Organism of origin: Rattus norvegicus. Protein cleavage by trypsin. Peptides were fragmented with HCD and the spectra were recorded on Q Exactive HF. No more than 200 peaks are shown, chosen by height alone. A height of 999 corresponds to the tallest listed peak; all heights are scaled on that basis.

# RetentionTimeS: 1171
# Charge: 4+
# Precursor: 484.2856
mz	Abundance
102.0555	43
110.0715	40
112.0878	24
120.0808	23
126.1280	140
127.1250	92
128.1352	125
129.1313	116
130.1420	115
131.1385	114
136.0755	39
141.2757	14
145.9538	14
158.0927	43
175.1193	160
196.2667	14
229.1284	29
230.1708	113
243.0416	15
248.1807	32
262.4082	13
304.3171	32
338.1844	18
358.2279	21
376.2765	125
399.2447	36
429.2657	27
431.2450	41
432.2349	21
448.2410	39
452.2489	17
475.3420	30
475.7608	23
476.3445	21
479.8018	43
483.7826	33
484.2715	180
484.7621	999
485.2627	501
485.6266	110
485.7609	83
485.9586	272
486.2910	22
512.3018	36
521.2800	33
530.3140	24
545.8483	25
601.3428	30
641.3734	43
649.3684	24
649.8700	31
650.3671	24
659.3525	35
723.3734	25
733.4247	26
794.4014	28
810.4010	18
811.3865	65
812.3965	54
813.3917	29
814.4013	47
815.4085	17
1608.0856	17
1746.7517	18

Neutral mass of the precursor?
The value is 1933.113 Da, the product of (m/z − 1.00728) and 4.

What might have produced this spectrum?
#1 [TMT6plex]-QATENAK[TMT6plex]EEVK[TMT6plex] (prob. 0.99)

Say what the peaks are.
reporter	126.1280
y1	376.2765
reporter	128.1352
reporter	129.1313
reporter	130.1420
reporter	131.1385
cleaved tag	230.1708
reporter	127.1250
imm E	102.0555
b3-H2O	512.3018
b4	659.3525
y2	475.3420
b7^2	601.3428
b2	429.2657
y4	733.4247
y5^2	545.8483
b3	530.3140
b1	358.2279